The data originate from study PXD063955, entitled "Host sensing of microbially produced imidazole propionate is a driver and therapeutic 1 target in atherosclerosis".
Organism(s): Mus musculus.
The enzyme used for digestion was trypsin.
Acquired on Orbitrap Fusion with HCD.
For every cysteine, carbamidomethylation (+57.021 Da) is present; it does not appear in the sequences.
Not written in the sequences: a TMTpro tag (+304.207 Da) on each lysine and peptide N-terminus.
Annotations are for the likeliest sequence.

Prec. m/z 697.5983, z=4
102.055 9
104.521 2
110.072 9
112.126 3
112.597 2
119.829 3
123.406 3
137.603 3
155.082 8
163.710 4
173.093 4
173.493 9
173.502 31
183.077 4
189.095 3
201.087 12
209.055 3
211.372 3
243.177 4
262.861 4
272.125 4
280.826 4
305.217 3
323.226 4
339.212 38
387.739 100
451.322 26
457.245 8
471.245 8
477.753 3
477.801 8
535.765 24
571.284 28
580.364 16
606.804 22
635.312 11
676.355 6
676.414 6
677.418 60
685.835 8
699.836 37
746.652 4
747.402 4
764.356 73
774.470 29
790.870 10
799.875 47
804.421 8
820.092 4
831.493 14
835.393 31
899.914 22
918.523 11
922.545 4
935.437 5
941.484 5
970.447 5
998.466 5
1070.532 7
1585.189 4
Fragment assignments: imm. E at 102.055, imm. H at 110.072, GP internal at 155.082, EA-CO internal at 173.093, EA-H2O internal at 183.077, EA internal at 201.087, EAA internal at 272.125, whole tag at 305.217, y(3)(2+) at 339.212, y(4)(2+) at 387.739, y(1) at 451.322, b(6)(2+) at 471.245, b(7)(2+) at 535.765, b(8)(2+) at 571.284, y(2) at 580.364, b(9)(2+) at 606.804, b(10)(2+) at 635.312, b(3) at 676.355, y(3) at 677.418, b(11)(2+) at 699.836, b(4) at 747.402, b(12)(2+) at 764.356, y(4) at 774.470, b(13)-H2O(2+) at 790.870, b(13)(2+) at 799.875, b(5) at 804.421, y(5) at 831.493, b(14)(2+) at 835.393, b(15)(2+) at 899.914, y(6) at 918.523, b(16)(2+) at 935.437, b(6) at 941.484, b(7) at 1070.532
Match: NQEAGHEAAGEEAAEASGPPEK
Reliability: 99%
Modifications: only the fixed ones; Monoisotopic mass: 2786.3604 Da; Precursor error: +1.3 ppm; Matched intensity: 83%; Bond coverage: 19 of 21; Protein's organism: Mus musculus; Measured neutral mass: 2786.364 Da; Residues whose order the peaks leave open: N1-E3